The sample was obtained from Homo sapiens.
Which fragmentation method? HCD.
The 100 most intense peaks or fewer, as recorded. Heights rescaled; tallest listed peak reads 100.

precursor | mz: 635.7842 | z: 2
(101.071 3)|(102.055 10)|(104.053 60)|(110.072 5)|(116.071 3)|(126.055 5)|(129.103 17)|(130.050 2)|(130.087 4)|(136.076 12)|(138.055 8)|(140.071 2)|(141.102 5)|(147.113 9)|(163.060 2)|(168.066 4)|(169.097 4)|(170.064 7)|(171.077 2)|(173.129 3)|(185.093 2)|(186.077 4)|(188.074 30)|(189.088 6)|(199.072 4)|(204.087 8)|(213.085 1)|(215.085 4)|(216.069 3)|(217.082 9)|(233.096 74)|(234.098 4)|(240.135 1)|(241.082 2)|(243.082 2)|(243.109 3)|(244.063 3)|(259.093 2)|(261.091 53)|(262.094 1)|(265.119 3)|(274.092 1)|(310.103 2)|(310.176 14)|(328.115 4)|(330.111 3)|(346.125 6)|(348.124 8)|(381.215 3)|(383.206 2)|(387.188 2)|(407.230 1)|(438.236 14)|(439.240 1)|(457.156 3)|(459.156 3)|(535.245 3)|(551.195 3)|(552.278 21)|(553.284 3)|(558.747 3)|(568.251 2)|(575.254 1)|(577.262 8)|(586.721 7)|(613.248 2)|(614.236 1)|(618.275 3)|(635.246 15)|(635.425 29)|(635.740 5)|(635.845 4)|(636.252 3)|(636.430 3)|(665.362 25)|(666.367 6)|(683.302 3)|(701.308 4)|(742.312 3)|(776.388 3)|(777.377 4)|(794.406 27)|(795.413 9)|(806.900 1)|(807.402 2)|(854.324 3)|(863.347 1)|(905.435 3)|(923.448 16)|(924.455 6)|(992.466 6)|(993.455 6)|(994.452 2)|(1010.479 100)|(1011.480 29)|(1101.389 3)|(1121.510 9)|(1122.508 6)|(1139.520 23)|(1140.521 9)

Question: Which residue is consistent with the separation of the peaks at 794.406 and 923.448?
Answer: The separation is 129.042, consistent with glutamate (E) at residue mass 129.043.

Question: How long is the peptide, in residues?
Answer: Peptide length = 11 residues.

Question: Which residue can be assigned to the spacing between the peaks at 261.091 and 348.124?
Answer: The step is 87.033; serine (S) has residue mass 87.032 and matches it.

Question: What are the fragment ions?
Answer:
147.113: y1
310.176: y2
381.215: y3
438.236: y4
552.278: y5
665.362: y6
794.406: y7
923.448: y8
1010.479: y9
1139.520: y10
261.091: b2
348.124: b3
129.103: y1-H2O
130.087: y1-NH3
776.388: y7-H2O
777.377: y7-NH3
905.435: y8-H2O
992.466: y9-H2O
993.455: y9-NH3
1121.510: y10-H2O
243.082: b2-H2O
330.111: b3-H2O
459.156: b4-H2O
233.096: a2
189.088: int. ES-CO
199.072: int. ES-H2O
217.082: int. ES
241.082: int. EE-H2O
243.109: int. NGA
259.093: int. EE
328.115: int. ESE-H2O
346.125: int. ESE
102.055: E immonium
104.053: M immonium
136.076: Y immonium
234.098: a2 M+1
262.094: b2 M+1
439.240: y4 M+1
553.284: y5 M+1
666.367: y6 M+1
795.413: y7 M+1
924.455: y8 M+1
994.452: y9-NH3 M+1
1011.480: y9 M+1
1122.508: y10-H2O M+1
1140.521: y10 M+1

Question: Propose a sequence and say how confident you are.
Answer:
  MESEELNGAYK, high, 99%

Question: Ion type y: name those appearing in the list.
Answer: y1, y2, y3, y4, y5, y6, y7, y8, y9 and y10.

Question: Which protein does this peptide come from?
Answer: Osteopontin (SPP1, P10451), residues 193 to 203.

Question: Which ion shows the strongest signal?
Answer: For m/z 1010.479, the assignment is y9: the last 9 residues (SEELNGAYK), charge 1+.

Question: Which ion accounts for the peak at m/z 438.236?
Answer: The ion y4 gives the peak at m/z 438.236; it corresponds to the last 4 residues (GAYK), charge 1+.